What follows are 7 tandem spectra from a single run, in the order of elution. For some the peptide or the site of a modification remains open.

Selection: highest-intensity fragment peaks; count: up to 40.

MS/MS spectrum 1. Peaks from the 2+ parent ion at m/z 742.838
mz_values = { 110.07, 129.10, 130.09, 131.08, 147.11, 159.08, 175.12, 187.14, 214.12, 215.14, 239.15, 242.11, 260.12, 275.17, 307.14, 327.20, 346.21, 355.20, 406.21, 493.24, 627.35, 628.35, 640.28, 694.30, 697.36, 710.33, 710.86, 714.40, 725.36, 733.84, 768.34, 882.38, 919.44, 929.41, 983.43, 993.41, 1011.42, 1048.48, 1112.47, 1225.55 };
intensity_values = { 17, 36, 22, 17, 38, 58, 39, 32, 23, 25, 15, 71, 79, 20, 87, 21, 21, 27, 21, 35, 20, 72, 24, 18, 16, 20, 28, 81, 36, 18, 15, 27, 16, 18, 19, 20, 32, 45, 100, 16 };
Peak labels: y1 +K = 147.11, y2 +C[+57.0215] = 307.14, y3 +V = 406.21, y4 +S = 493.24, y5 +M[+15.9949] = 640.28, y6 +Q = 768.34, y7 +N = 882.38, y8 +T[+27.9949] = 1011.42, y9 +T = 1112.47, y10 +L = 1225.55, b2 +TG = 159.08, b3 +T = 260.12, y1-18 = 129.10, y1-17 = 130.09, y8-18 = 993.41, y9-64 = 1048.48, b3-18 = 242.11, b4-18 = 355.20, a2 = 131.08, p-18^2 = 733.84, int. TL-28 = 187.14, int. TL = 215.14
Match: TGTLTT[+27.9949]NQM[+15.9949]SVC[+57.0215]K 55%; alternatively TGTLT[+27.9949]TNQM[+15.9949]SVC[+57.0215]K 35%
Positional isomers that this scan does not fully resolve.
Protein match: Sarcoplasmic/endoplasmic reticulum calcium ATPase 1 (Atp2a1, Q8R429) | Observed mass: 1483.661 Da

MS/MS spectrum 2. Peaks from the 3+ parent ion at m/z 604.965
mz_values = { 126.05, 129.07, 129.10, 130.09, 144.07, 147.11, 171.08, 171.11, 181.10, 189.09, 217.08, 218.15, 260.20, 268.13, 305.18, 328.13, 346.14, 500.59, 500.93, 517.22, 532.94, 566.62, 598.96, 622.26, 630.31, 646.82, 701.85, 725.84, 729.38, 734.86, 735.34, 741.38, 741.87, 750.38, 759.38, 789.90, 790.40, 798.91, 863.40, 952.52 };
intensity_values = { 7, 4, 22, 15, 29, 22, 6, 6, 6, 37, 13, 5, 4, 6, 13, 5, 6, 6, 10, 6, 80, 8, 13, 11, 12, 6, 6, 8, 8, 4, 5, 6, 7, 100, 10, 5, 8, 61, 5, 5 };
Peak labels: no ion series assigned
Match: unknown
Observed mass: 1811.873 Da

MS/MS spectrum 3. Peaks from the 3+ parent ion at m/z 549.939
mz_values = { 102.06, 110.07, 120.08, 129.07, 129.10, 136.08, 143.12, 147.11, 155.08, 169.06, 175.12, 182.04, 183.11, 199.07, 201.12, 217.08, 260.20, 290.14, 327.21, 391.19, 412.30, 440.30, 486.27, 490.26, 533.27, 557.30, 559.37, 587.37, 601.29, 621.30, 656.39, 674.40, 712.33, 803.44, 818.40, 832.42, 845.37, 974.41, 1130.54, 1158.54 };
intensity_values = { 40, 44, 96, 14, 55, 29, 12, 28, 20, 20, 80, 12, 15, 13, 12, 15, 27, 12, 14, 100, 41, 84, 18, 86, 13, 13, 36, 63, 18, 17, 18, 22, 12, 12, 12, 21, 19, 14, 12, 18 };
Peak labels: y1 +R = 175.12, y2 +D = 290.14, y3 +T = 391.19, y4 +V = 490.26, y7 +N[-17.0265]EE = 845.37, y8 +E = 974.41, b3 +RIG = 327.21, b4 +I = 440.30, b5 +F = 587.37, b6 +S = 674.40, b7 +E = 803.44, b10 +N[-17.0265]EE = 1158.54, y5-18 = 601.29, b6-18 = 656.39, a4 = 412.30, a5 = 559.37, a10 = 1130.54, int. VT-18 = 183.11, int. SE-18 = 199.07, int. VT = 201.12, int. SE = 217.08, imm. E = 102.06, imm. F = 120.08
Match: RIGIFSEN[-17.0265]EEVTDR 70%; alternatively none of these 30%
Observed mass: 1646.795 Da

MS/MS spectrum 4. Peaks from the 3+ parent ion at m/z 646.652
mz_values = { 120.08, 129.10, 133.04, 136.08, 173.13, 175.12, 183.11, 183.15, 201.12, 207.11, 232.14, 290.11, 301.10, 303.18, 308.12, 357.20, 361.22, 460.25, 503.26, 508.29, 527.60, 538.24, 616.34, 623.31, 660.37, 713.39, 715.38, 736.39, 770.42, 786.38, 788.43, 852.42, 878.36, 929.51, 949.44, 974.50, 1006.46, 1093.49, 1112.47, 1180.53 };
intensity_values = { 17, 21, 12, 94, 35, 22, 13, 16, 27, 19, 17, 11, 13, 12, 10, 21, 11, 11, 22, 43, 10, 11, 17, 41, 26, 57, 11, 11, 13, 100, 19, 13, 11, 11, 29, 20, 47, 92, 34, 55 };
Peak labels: y1 +R = 175.12, y2 +Q = 303.18, y4 +AE = 503.26, y5 +L = 616.34, y6 +P = 713.39, y6^2 = 357.20, y14^2 = 852.42, b9 = 1112.47, a2 = 207.11, imm. F = 120.08, imm. Y = 136.08
Match: AYTGRE[+57.0215]FDDLPLAEQR 10%; alternatively AYTGREFDD[+57.0215]LPLAEQR 10%; alternatively AYTGREFD[+57.0215]DLPLAEQR 10%; alternatively none of these 70%
Positional isomers that this scan does not fully resolve.
Observed mass: 1936.934 Da

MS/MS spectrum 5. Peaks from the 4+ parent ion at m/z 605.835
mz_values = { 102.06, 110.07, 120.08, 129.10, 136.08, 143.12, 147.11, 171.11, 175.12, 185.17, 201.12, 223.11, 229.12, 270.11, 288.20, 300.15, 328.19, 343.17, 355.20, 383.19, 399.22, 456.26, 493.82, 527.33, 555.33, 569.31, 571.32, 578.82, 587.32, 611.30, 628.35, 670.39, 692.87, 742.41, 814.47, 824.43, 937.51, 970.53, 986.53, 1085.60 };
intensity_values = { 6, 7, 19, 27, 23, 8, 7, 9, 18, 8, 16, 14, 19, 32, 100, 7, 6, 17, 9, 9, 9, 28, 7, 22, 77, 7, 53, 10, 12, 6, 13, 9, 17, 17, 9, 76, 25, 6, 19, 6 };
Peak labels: y1 +R = 175.12, y2 +I = 288.20, y5 +P[+15.9949]AD = 587.32, y7 +KV = 814.47, y9 +GD = 986.53, y10 +V = 1085.60, y11^2 +A = 578.82, y12^2 +V = 628.35, y13^2 +E = 692.87, y14^2 +V = 742.41, b3 +ARD = 343.17, b4 +I = 456.26, b5 +V = 555.33, b8 +PGD = 824.43, b9 +I = 937.51, y5-18 = 569.31, a5 = 527.33, int. VA-28 = 143.12, int. VA = 171.11, int. DI-28 = 201.12, int. DI = 229.12, int. PGD = 270.11, int. EVA = 300.15, int. DIV = 328.19, int. PGDI = 383.19, int. VEVA = 399.22, int. PGDIVE = 611.30, imm. E = 102.06
Match: ARDIVPGDIVEVAVGDKVP[+15.9949]ADIR 30%; alternatively ARDIVPGDIVEVAVGDKVP[+15.9949]ADLR 30%; alternatively none of these 40%
Mass alone cannot separate the I and L versions.
Observed mass: 2419.311 Da

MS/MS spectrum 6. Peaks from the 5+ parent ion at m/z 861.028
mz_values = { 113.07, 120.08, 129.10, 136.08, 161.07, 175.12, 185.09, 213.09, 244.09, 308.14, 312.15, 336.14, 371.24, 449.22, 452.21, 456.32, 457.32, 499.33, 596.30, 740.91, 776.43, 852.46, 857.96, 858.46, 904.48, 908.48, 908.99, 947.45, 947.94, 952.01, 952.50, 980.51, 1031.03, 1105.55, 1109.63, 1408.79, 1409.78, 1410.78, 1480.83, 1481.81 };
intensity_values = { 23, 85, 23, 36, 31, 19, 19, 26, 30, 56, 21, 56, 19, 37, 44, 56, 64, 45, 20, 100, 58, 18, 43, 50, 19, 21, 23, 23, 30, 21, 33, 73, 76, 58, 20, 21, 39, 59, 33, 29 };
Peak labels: y1 +R = 175.12, y3 +PV = 371.24, y4 +K = 499.33, y13 = 1480.83, y13^2 = 740.91, y14^2 +A = 776.43, y15^2 +Y = 857.96, y16^2 +T = 908.48, y17^2 +S = 952.01, y18^2 +G = 980.51, y19^2 +T = 1031.03, b2 +[+57.0215]-MF = 336.14, b3 +I = 449.22, b7 = 904.48, b10^2 +DGD = 596.30, b16^2 = 947.45, a1 = 161.07, a2 = 308.14, int. NE = 244.09, imm. F = 120.08, imm. Y = 136.08, y15^2+i = 858.46
Match: [+57.0215]-MFIIDKVDGDVC[+57.0215]SLNEFSITGSTYAPEGEVLKNDKPVR 30%; alternatively M[+57.0215]FIIDKVDGDVC[+57.0215]SLNEFSITGSTYAPEGEVLKNDKPVR 5%; alternatively none of these 65%
Positional isomers that this scan does not fully resolve.
Observed mass: 4300.104 Da

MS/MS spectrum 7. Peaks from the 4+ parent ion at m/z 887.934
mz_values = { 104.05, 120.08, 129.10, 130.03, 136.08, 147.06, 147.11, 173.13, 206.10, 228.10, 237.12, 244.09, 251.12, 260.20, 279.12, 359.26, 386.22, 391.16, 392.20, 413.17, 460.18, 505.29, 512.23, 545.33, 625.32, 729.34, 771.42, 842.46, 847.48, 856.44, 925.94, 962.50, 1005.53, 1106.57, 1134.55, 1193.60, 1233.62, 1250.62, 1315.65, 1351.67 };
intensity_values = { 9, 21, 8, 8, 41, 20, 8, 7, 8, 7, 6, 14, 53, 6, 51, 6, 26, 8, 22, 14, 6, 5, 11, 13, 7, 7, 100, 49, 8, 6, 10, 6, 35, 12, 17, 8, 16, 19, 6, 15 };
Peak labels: y1 +K = 147.11, y2 +L = 260.20, y3 +V = 359.26, y5 +GE = 545.33, y7 +PE = 771.42, y7^2 = 386.22, y8 +A = 842.46, y9 +Y = 1005.53, y10 +T = 1106.57, y11 +S = 1193.60, y12 +G = 1250.62, y13 +T = 1351.67, b2 +MF = 279.12, b3 +I = 392.20, b4 +I = 505.29, b8 = 962.50, b10 +GD = 1134.55, b11 +V = 1233.62, b16^2 = 925.94, y1-18 = 129.10, a2 = 251.12, int. NE = 244.09, int. NEF = 391.16, int. PEGE = 413.17, int. PEGEV = 512.23, int. PEGEVL = 625.32, imm. M = 104.05, imm. F = 120.08, imm. Y = 136.08
Match: MFIIDKVDGDVC[+71.0371]SLNEFSITGSTYAPEGEVLK 70%; alternatively none of these 30%
Observed mass: 3547.707 Da

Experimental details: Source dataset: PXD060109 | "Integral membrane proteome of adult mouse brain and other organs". Sample species: Mus musculus. The sample: genotype: wild type; material: skeletal muscle; extract: integral membrane fraction (carbonate-extracted); time: adult. The digesting enzyme was trypsin.